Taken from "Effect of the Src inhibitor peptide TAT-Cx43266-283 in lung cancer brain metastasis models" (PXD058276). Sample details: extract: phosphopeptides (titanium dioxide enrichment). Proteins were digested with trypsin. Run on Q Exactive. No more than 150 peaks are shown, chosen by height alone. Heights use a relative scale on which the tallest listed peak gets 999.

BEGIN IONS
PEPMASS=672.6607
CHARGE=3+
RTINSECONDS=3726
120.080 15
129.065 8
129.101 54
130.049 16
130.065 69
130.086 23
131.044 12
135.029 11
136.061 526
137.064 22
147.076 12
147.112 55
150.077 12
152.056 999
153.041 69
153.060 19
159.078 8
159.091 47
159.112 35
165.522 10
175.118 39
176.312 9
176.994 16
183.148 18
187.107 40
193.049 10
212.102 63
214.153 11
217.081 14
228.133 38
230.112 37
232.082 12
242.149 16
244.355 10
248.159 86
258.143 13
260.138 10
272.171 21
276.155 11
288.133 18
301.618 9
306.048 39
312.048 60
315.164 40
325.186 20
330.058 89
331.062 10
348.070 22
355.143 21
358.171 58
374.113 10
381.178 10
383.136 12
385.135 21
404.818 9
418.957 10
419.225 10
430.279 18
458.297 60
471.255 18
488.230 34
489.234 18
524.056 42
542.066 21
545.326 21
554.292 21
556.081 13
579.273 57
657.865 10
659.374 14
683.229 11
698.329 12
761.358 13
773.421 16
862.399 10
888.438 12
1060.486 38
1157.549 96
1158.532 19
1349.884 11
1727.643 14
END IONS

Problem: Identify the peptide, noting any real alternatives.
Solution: [Carbamyl]-SVQLTWTPGDDNNSPITK - high

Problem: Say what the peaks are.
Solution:
y1: 147.112
y2: 248.159
y4: 458.297
y5: 545.326
y6: 659.374
y7: 773.421
y8: 888.438
y10: 1060.486
y11: 1157.549
y11++: 579.273
b1: 131.044
b2: 230.112
b3: 358.171
b4: 471.255
y1-H2O: 129.101
y1-NH3: 130.086
b2-H2O: 212.102
b5-H2O: 554.292
int(PGDD): 385.135
W immonium: 159.091

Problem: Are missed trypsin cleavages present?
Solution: No missed cleavages.

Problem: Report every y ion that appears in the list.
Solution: y1, y2, y4, y5, y6, y7, y8, y10 and y11.

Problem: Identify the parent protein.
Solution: Neuronal cell adhesion molecule (Nrcam, Q810U4), residues 656 to 673.

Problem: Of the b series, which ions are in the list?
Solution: b1, b2, b3 and b4.